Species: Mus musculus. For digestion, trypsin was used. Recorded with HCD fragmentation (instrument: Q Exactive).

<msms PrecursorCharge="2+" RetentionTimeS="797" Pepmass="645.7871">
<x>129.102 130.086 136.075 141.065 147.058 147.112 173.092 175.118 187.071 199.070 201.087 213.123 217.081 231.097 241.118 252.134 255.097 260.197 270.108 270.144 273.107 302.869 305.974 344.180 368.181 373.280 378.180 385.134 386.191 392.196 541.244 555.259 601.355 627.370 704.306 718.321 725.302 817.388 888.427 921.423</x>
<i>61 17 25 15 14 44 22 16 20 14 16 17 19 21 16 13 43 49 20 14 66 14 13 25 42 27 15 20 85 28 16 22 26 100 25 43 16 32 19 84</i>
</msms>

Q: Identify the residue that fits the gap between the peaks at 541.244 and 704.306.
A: Gap 163.062: tyrosine (Y), residue mass 163.063.

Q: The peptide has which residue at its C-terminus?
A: Lysine, symbol K.

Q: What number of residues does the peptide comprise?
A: Residue count: 11.

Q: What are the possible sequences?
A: ADDTAIYYC[+57.0215]AK (99%)

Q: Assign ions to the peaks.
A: 129.102 [y1-H2O], 147.112 [y1], 817.388 [y6], 704.306 [y5], 136.075 [imm Y], 187.071 [b2], 385.134 [b4-H2O], 888.427 [y7], 130.086 [y1-NH3], 541.244 [y4], 378.180 [y3]

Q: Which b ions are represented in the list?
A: b2.

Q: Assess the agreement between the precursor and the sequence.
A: Error in ppm: -0.1 (calculated m/z 645.7872).